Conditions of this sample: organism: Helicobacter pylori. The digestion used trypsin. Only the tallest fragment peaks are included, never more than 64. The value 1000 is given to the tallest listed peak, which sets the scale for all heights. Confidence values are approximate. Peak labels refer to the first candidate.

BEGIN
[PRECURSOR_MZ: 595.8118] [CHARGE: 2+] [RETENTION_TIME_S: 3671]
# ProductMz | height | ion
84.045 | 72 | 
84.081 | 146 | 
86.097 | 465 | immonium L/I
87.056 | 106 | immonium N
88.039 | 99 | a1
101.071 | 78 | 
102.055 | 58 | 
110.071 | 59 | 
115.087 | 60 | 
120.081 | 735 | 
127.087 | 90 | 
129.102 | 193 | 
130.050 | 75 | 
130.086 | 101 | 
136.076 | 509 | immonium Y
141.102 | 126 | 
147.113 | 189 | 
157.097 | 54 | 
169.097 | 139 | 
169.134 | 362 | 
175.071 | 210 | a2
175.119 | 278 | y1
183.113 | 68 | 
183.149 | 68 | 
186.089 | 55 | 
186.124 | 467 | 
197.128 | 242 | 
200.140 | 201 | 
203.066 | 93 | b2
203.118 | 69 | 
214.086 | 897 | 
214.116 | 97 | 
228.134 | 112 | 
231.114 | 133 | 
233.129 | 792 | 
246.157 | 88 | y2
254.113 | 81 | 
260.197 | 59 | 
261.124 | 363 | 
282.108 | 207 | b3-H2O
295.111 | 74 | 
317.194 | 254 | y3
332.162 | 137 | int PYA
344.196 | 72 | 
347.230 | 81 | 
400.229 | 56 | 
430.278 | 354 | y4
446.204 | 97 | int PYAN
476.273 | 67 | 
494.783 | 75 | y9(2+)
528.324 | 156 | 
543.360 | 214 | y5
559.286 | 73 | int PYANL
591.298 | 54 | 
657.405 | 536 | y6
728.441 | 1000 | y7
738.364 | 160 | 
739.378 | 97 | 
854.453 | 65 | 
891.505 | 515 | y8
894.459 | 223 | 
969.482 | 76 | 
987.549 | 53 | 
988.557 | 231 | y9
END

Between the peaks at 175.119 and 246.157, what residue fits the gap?
Measured gap 71.038 versus residue mass 71.037: a match to alanine (A).

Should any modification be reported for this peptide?
Negative.

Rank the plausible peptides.
* DSPYANLIAAR: 0.99
Likely also present: FM(+15.99)GVFDESLK (2+), giving 147.113 y1 | 260.197 y2 | 295.111 b2 | 347.230 y3 | 476.273 y4 | 591.298 y5 | 738.364 y6 | 894.459 y8